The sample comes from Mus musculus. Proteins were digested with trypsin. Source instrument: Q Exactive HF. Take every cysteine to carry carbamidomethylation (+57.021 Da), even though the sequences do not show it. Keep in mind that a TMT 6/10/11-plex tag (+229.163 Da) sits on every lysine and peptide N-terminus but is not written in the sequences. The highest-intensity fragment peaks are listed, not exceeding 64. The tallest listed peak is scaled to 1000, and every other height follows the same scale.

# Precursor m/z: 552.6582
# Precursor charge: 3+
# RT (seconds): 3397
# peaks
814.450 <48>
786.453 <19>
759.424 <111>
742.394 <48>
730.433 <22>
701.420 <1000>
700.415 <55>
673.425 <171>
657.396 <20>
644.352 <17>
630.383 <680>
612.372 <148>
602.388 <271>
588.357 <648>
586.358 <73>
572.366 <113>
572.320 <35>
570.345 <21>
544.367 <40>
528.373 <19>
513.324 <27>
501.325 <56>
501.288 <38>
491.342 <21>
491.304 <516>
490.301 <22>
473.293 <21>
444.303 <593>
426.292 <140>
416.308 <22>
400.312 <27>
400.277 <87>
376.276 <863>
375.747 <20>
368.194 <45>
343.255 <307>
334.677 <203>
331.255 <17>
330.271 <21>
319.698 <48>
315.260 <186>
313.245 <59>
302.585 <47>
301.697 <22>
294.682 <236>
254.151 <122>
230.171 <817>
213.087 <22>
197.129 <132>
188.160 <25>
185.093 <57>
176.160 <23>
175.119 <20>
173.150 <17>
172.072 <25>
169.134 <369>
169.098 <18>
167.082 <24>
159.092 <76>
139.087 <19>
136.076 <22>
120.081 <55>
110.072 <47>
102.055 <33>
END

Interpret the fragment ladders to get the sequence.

Charge 3+ and m/z 552.6582 put the neutral mass of the precursor at 1654.953 Da.

y ladder, starting at 19.018 for water plus a proton, read from the C-terminus:
y1 376.276: +357.258 = K(+229.16)
y2 491.304: +115.028 = D
y3 588.357: +97.053 = P
y5 759.424: +171.067 = a gap that fits G + N (order open)
What remains between the final y ion and the whole peptide (MH+)? 896.54 = unidentified residues

b ions: N-terminus first, starting mass one proton (1.007):
b1 343.255: +342.248 = L/I with the terminal +229.16
b2 444.303: +101.048 = T
b3 630.383: +186.080 = W
b4 701.420: +71.037 = A

b 701.420 plus y 759.424 differs from the neutral mass plus two protons by 196.12 = a gap that fits P + V (order open)

What the steps support is LTWA[gap 196.12][gap 171.067]PDK; they leave the rest open. Mass does not tell L from I, so L stands for either.

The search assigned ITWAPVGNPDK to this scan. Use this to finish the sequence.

PV weighs 196.121, for the gap of 196.12.
GN weighs 171.064, for the gap of 171.067.
Its calculated mass is 1654.945 Da, and the precursor gives 1654.953.

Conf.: 0.99
Peak labels: 159.092 = imm. W, 169.098 = internal AP, 169.134 = internal PV-CO, 172.072 = internal GN, 185.093 = internal PD-CO, 197.129 = internal PV, 213.087 = internal PD, 230.171 = cleaved tag, 254.151 = internal PVG, 294.682 = y3^2, 315.260 = a1, 343.255 = b1, 368.194 = internal PVGN, 376.276 = y1, 416.308 = a2, 426.292 = b2-H2O, 444.303 = b2, 473.293 = y2-H2O, 491.304 = y2, 570.345 = y3-H2O, 588.357 = y3, 602.388 = a3, 612.372 = b3-H2O, 630.383 = b3, 673.425 = a4, 701.420 = b4, 742.394 = y5-NH3, 759.424 = y5